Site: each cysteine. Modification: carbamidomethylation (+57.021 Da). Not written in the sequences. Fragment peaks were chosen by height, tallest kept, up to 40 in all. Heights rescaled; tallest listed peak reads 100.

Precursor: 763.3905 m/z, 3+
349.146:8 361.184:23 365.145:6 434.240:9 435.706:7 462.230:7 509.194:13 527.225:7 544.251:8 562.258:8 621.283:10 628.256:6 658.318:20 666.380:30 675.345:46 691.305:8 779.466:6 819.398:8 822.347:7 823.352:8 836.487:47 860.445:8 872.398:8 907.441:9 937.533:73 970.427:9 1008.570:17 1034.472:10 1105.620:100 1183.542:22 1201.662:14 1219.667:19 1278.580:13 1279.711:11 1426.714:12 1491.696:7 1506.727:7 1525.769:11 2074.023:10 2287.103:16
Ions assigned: 666.38 y6 | 779.47 y7 +I | 836.49 y8 +G | 937.53 y9 +T | 1008.57 y10 +A | 1105.62 y11 +P | 1219.67 y12 +N | 361.18 b3 +NVF | 562.26 b5 +SN | 675.35 b6 +I | 819.40 b8 +GS | 1183.54 b11 +SYN | 1201.66 y12-18 | 544.25 b5-18 | 658.32 b6-17 | 1491.70 b15-18 | 365.15 internal SYN
Top hit: NVFSNIGSSYNPATGIFTATVK (confidence 99%)
PTMs: none
Elemental formula: C103H158N26O33
Calculated monoisotopic mass: 2287.1485 Da
Precursor error: +0.5 ppm
Intensity explained: 68%
Cleavages seen: 11 of 21
Measured neutral mass: 2287.150 Da
Residues the ladder does not order: N1-F3, S4-N5, G7-S8, S9-Y10, F17-K22

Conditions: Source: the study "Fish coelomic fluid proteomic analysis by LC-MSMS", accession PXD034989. Enzymatic digestion was performed using trypsin. Spectrometer: timsTOF Pro.